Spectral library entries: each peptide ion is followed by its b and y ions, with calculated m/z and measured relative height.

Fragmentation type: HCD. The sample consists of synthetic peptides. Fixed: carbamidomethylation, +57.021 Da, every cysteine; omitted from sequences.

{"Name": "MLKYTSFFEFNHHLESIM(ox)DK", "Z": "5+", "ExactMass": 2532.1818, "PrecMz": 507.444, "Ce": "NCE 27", "mass": [554.924,758.348,693.827,603.947,831.883,609.291,409.175,620.293,720.995,632.958,563.271,738.334,147.113,262.140,462.887,245.132,505.901,494.742,666.640,522.259,948.933,851.418,763.693,724.370,426.213,905.417,671.317,871.438,536.290,574.278,988.477,362.689,319.173,999.457,561.598,637.338,509.757,436.223,599.292,413.864,261.633], "intensity": [1.000,0.944,0.795,0.793,0.725,0.723,0.524,0.484,0.439,0.428,0.422,0.225,0.213,0.212,0.189,0.174,0.171,0.170,0.169,0.166,0.154,0.150,0.137,0.136,0.117,0.112,0.109,0.102,0.099,0.091,0.089,0.076,0.066,0.065,0.057,0.053,0.052,0.051,0.049,0.040,0.038], "ann": ["y13^3","y12^2","y11^2","y14^3","y13^2","y5","y3","y10^2","y17^3","y15^3","y9^2","y6","y1","y2","y11^3","b2","y12^3","y8^2","y16^3","y4","y15^2","y7","y18^3","b6","y7^2","y14^2","b16^3","b7","b4","b9^2","y8","b6^2","b5^2","y16^2","b13^3","b5","b8^2","b7^2","b14^3","y10^3","y4^2"]}

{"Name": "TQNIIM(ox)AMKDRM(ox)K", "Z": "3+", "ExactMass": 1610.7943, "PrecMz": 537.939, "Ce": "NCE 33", "mass": [691.851,230.114,578.288,147.113,634.830,521.746,895.449,344.156,450.249,693.371,755.881,1042.484,565.276,824.412,524.270,457.241,448.228,294.148,1155.568,733.352,347.189], "intensity": [1.000,0.661,0.413,0.206,0.206,0.159,0.132,0.130,0.093,0.092,0.082,0.074,0.072,0.052,0.049,0.042,0.038,0.035,0.031,0.031,0.019], "ann": ["y11^2","b2","y9^2","y1","y10^2","y8^2","y7","b3","y3","y5","y12^2","y8","y4","y6","b9^2","b4","y7^2","y2","y9","b12^2","y5^2"]}

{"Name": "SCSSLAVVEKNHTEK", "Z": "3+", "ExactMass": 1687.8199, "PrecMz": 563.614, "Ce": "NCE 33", "mass": [721.386,984.511,248.070,577.812,885.442,677.870,1083.579,147.113,756.400,542.293,492.759,634.354,514.262,1154.616,628.305,377.203,276.155,335.102,801.401,443.225], "intensity": [1.000,0.540,0.431,0.382,0.330,0.296,0.239,0.220,0.213,0.185,0.167,0.164,0.162,0.150,0.145,0.104,0.052,0.046,0.036,0.029], "ann": ["y13^2","y8","b2","y10^2","y7","y12^2","y9","y1","y6","y9^2","y8^2","y11^2","y4","y10","y5","y3","y2","b3","y14^2","y7^2"]}

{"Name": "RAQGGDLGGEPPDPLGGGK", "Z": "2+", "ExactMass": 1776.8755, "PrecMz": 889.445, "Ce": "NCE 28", "mass": [528.314,1250.576,941.444,837.446,585.274,318.177,1193.616,261.156,1460.713,740.394,698.358,204.134,812.401,1038.496,1080.532,643.341,759.371,147.113,1517.734,755.379,674.318,431.261,730.860], "intensity": [1.000,0.790,0.627,0.514,0.182,0.135,0.091,0.048,0.048,0.035,0.032,0.032,0.029,0.027,0.014,0.012,0.012,0.011,0.011,0.009,0.009,0.009,0.008], "ann": ["y6","b13","b10","y9","b6","y4","y13","y3","b15","y8","b7","y2","b9","b11","y12","y7","b16^2","y1","b16","b8","b14^2","y5","b15^2"]}

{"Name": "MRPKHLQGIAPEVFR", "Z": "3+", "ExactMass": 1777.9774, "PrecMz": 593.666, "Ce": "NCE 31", "mass": [647.351,888.494,718.388,1016.552,382.223,566.824,531.305,650.356,324.179,288.149,446.253,474.763,175.119,513.297,421.256,831.472,763.440,746.425,550.298,633.851,325.681,1129.636,679.872,948.520,1132.641,891.498,359.698,729.406,1061.604,565.322,322.187], "intensity": [1.000,0.848,0.793,0.364,0.357,0.307,0.293,0.265,0.257,0.246,0.241,0.210,0.197,0.185,0.144,0.133,0.133,0.125,0.106,0.090,0.081,0.081,0.062,0.054,0.047,0.044,0.040,0.029,0.023,0.020,0.020], "ann": ["y5","y8","y6","y9","b6^2","b10^2","b9^2","b5","y5^2","b2","b7^2","b8^2","y1","b4","y3","y7","b6","y13^2","y4","y11^2","b5^2","y10","b12^2","b8","b10","b7","y6^2","b13^2","b9","y10^2","y2"]}

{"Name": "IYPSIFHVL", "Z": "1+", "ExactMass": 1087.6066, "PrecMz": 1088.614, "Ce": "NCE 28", "mass": [957.519,812.466,858.451,368.229,515.298,721.392,975.530,628.382,277.155], "intensity": [1.000,0.938,0.745,0.577,0.390,0.139,0.108,0.102,0.097], "ann": ["b8","y7","b7","y3","y4","b6","y8","y5","b2"]}

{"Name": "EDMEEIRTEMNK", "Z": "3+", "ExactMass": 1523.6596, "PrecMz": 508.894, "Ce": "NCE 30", "mass": [575.282,510.761,640.802,446.239,147.113,389.697,698.316,261.156,245.077,392.196,1004.435], "intensity": [1.000,0.685,0.454,0.327,0.243,0.188,0.186,0.099,0.055,0.042,0.038], "ann": ["y9^2","y8^2","y10^2","y7^2","y1","y6^2","y11^2","y2","b2","y3","b8"]}

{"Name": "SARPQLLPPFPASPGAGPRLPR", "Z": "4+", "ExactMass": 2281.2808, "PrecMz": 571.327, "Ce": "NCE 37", "mass": [588.336,766.457,766.468,710.396,653.373,506.284,540.289,661.870,758.917,758.923,504.291,539.809,392.560,460.775,175.119,383.732,383.738,432.259,327.190,315.178,272.172,920.542,270.648,480.785,1175.664,1107.631,159.076,473.933,412.230,348.219,695.431,307.519,158.092], "intensity": [1.000,0.368,0.368,0.314,0.275,0.257,0.169,0.158,0.153,0.153,0.136,0.135,0.102,0.095,0.065,0.038,0.038,0.036,0.036,0.034,0.033,0.026,0.026,0.021,0.020,0.019,0.017,0.014,0.012,0.012,0.010,0.009,0.009], "ann": ["y12^2","b7","y7","y14^2","b6","y15^3","b5","y13^2","b15^2","y15^2","y10^2","y11^2","y12^3","y9^2","y1","b7^2","y7^2","b8^2","b6^2","b3","y2","y9","b5^2","b9^2","y12","b10","b2","y14^3","b4","y6^2","y6","y9^3","b3^2"]}

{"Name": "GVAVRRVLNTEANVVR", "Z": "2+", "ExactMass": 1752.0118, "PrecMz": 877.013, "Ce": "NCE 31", "mass": [798.968,175.119,558.336,483.304,1114.621,789.957,1270.723,788.426,1195.691,848.502,1015.553,740.423,713.916,228.134,1578.907,902.469,763.450,274.187,1596.929,965.600,690.889,639.405,327.203,635.865], "intensity": [1.000,0.420,0.315,0.193,0.105,0.104,0.088,0.080,0.074,0.074,0.063,0.053,0.052,0.049,0.045,0.043,0.041,0.038,0.036,0.034,0.031,0.029,0.028,0.027], "ann": ["y14^2","y1","y5","b5","y10","b15^2","y11","y7","b11","y15^2","y9","b14^2","y12^2","b3","b15","y8","y13^2","y2","y14","b9","b13^2","b6","b4","y11^2"]}

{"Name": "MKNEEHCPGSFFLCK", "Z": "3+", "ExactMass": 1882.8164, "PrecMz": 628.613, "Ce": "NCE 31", "mass": [955.471,812.848,307.143,478.239,465.184,769.330,876.895,858.418,420.228,567.296,147.113,260.143,558.254,929.360,1115.501,385.169,659.271,714.364,801.396,626.784,732.805,691.305,585.737,374.186,542.221,755.826,789.347,632.271,1252.560,503.228,1317.535,1381.603,513.710,1464.604,1083.435,869.363,1510.645,1170.467], "intensity": [1.000,0.660,0.649,0.494,0.331,0.320,0.251,0.237,0.235,0.225,0.205,0.193,0.192,0.158,0.157,0.148,0.141,0.135,0.133,0.132,0.117,0.071,0.069,0.063,0.059,0.058,0.052,0.043,0.041,0.037,0.021,0.017,0.016,0.016,0.011,0.009,0.009,0.008], "ann": ["y8","y13^2","y2","y8^2","b7^2","b6","y14^2","y7","y3","y4","y1","b2","y9^2","b7","y9","b6^2","b11^2","y5","y6","y10^2","b12^2","y11^2","b10^2","b3","b9^2","y12^2","b13^2","b5","y10","b4","b11","y11","b8^2","b12","b9","b14^2","y12","b10"]}

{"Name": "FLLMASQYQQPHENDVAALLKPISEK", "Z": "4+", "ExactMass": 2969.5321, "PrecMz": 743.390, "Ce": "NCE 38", "mass": [261.160,573.324,363.187,701.419,880.981,374.244,147.113,814.503,555.305,1069.662,998.624,927.587,1090.571,832.454,1526.842,499.816,476.271,276.155,1168.730], "intensity": [1.000,0.980,0.235,0.230,0.226,0.214,0.196,0.155,0.133,0.126,0.103,0.094,0.062,0.059,0.059,0.051,0.047,0.040,0.040], "ann": ["b2","y5","y3","y6","y16^2","b3","y1","y7","y15^3","y10","y9","y8","y19^2","y15^2","y14","y9^2","y4","y2","y11"]}

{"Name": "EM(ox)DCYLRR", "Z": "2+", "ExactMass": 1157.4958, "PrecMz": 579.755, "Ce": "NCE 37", "mass": [384.203,175.119,441.716,515.234,304.187,444.304,607.367,882.425,277.085,767.398], "intensity": [1.000,0.385,0.140,0.031,0.030,0.025,0.024,0.016,0.011,0.008], "ann": ["y5^2","y1","y6^2","y7^2","y4^2","y3","y4","y6","b2","y5"]}

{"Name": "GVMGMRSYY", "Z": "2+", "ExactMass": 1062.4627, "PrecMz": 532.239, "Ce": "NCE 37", "mass": [776.340,907.380,182.081,157.097,719.318,719.333,588.278,632.301,882.396,454.194], "intensity": [1.000,0.907,0.215,0.156,0.146,0.146,0.065,0.031,0.019,0.013], "ann": ["y6","y7","y1","b2","y5","b7","y4","b6","b8","y7^2"]}